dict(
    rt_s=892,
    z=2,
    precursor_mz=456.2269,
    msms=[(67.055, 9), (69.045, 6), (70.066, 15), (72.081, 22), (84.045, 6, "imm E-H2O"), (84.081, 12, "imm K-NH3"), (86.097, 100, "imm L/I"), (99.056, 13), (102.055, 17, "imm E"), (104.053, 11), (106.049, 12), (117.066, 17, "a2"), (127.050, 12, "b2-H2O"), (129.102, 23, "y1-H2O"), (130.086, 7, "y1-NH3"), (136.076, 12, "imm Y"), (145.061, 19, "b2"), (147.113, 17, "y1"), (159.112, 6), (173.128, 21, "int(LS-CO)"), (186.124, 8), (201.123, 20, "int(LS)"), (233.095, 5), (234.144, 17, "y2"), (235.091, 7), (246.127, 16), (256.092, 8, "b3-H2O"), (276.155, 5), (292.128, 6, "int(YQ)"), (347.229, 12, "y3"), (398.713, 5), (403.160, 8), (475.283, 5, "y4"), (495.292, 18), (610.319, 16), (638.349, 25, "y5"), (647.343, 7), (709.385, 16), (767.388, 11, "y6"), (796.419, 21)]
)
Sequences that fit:
1. GSEYQLSK (99%)
Elemental formula: C39H62N10O15
Precursor mass error: -0.4 ppm
Matched intensity: 62%
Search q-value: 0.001
Protein: Tyrosine--tRNA ligase (NEZAVI_LOCUS1109, A0A9P0GVV7)
Protein positions: 122-129

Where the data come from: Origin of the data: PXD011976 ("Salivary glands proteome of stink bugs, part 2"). The sample analysed here came from Nezara viridula. Salivary gland proteomes of two phytophagous stink bugs, the invasive brown marmorated stink bug and the native southern green stink bug, were characterised by LC-MS/MS to compare salivary protein functions relevant to plant-insect interactions. This part of the dataset holds the southern green stink bug sample. The protease here was trypsin. Spectrometer: Q Exactive Plus.